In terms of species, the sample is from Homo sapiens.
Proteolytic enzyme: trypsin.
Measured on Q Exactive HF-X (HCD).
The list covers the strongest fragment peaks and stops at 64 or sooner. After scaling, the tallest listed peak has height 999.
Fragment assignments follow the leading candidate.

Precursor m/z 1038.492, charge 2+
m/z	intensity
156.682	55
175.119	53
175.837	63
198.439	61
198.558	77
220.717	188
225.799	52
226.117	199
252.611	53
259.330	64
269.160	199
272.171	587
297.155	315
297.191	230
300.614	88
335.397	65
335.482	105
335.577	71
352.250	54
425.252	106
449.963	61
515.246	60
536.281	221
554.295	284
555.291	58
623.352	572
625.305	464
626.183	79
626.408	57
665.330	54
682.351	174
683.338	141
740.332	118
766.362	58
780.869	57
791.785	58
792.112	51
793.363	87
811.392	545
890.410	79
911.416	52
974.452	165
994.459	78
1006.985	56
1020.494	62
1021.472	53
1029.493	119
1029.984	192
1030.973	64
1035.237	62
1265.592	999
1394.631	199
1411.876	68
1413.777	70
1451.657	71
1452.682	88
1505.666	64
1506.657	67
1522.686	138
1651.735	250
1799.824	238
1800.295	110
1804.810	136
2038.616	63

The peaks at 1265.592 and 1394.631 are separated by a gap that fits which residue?
The distance between the peaks is 129.039, which fits the residue mass of glutamate (E), 129.043.

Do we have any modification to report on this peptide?
The answer is no.

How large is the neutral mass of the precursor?
2074.969 Da, the result of (m/z minus 1.00728) times 2.

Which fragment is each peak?
y1 (175.119), b3 (226.117), a4 (269.160), y2 (272.171), b4 (297.155), int PAK (297.191), b5 (425.252), int KEQE (515.246), b6-H2O (536.281), b6 (554.295), y5 (625.305), b7-NH3 (665.330), b7 (682.351), int PAKEQE (683.338), y6 (740.332), b8 (811.392), y15^2 (890.410), y17^2 (974.452), y18-NH3^2 (994.459), b10-H2O (1021.472), parent-H2O^2 (1029.493), parent-NH3^2 (1029.984), y11 (1265.592), y12 (1394.631), y13-NH3 (1505.666), y13-NH3 isotope (1506.657), y13 (1522.686), y14 (1651.735), b17 (1804.810)

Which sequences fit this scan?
{"AGPAKEQEPMPTVDSHEPR": "confident"}

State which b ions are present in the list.
b3, b4, b5, b6, b7, b8 and b17.

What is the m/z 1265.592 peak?
m/z 1265.592 is identified as y11, representing the last 11 residues (PMPTVDSHEPR), charge 1+.

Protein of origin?
Jupiter microtubule associated homolog 2 (JPT2, Q9H910), residues 148 to 166.

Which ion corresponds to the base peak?
At m/z 1265.592: y11, corresponding to the last 11 residues (PMPTVDSHEPR), charge 1+.